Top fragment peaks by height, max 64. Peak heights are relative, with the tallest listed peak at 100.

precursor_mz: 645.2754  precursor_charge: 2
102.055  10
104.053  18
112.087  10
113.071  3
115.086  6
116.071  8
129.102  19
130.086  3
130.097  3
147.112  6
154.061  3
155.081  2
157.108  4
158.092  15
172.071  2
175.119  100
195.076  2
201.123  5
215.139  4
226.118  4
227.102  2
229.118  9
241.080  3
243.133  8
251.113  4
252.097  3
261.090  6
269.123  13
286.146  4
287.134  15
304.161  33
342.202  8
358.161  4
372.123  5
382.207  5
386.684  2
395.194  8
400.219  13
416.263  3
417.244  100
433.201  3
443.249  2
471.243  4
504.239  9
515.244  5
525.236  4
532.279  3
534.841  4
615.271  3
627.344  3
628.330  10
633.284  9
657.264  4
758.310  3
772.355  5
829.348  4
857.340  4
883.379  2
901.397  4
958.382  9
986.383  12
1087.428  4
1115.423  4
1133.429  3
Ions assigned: 175.12: y1 +R, 304.16: y2 +E, 433.20: y3 +E, 504.24: y4 +A, 633.28: y5 +E, 395.19: y6++ +R, 525.24: y8++ +ME, 241.08: b2 +(-17.03)-QE, 372.12: b3 +M, 657.26: b5 +ER, 857.34: b7 +EA, 986.38: b8 +E, 1115.42: b9 +E, 157.11: y1-H2O, 158.09: y1-NH3, 286.15: y2-H2O, 287.13: y2-NH3, 615.27: y5-H2O, 772.36: y6-NH3, 386.68: y6-NH3++, 901.40: y7-NH3, 829.35: a7, 1087.43: a9, 261.09: int EM, 102.06: immonium E, 104.05: immonium M, 112.09: immonium R-NH3
Top candidate: (-17.03)-QEMEREAEER, high, 99%
Elemental formula: C50H80N16O22S
Monoisotopic mass: 1288.5354 Da
Mass error: +0.7 ppm
Share of listed intensity explained: 51%
Cleavages seen: 8 of 9
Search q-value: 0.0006
Source protein: Troponin I, cardiac muscle (Tnni3, P48787)
Location: 60-69
Precursor neutral mass: 1288.536 Da
Stretches of unproven order: Q1-E2

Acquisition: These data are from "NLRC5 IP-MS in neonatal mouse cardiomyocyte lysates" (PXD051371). The origin of the sample is Mus musculus. Enzyme: trypsin. Acquisition: HCD on Q Exactive HF.